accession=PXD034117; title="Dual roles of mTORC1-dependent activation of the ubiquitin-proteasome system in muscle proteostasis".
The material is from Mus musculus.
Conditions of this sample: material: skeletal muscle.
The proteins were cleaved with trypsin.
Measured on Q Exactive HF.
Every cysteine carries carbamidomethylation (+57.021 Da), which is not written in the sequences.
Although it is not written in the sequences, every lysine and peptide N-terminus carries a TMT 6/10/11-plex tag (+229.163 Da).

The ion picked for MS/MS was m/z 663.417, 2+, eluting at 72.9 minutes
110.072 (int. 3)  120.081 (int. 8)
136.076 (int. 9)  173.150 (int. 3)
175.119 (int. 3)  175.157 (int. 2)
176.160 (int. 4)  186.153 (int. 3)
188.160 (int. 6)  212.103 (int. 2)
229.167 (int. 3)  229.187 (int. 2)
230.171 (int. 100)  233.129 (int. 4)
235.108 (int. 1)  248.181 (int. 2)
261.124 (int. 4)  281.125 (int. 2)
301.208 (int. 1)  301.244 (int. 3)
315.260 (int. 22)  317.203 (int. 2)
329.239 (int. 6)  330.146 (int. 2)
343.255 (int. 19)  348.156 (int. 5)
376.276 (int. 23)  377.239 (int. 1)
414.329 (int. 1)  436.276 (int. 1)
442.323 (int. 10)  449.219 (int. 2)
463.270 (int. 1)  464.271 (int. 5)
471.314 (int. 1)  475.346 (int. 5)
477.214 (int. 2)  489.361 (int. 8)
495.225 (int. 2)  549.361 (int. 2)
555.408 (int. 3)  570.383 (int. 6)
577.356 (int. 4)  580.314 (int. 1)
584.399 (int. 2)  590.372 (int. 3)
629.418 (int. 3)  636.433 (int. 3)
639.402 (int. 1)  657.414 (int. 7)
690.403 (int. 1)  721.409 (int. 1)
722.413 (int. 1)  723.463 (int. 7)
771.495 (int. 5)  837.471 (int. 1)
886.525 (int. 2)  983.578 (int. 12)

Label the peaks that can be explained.
230.171  cleaved tag
376.276  y1
315.260  a1
343.255  b1
983.578  y6
136.076  immonium Y
489.361  y2
120.081  immonium F
723.463  y4
348.156  internal-PYS
636.433  y3
886.525  y5
495.225  internal-PYSF
330.146  internal-PYS-H2O
690.403  b4
837.471  b5

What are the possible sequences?
IPYSFIK (0.99)

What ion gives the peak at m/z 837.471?
Peak at m/z 837.471, assigned b5: the first 5 residues (IPYSF), charge 1+.

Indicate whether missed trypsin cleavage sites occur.
Zero missed sites.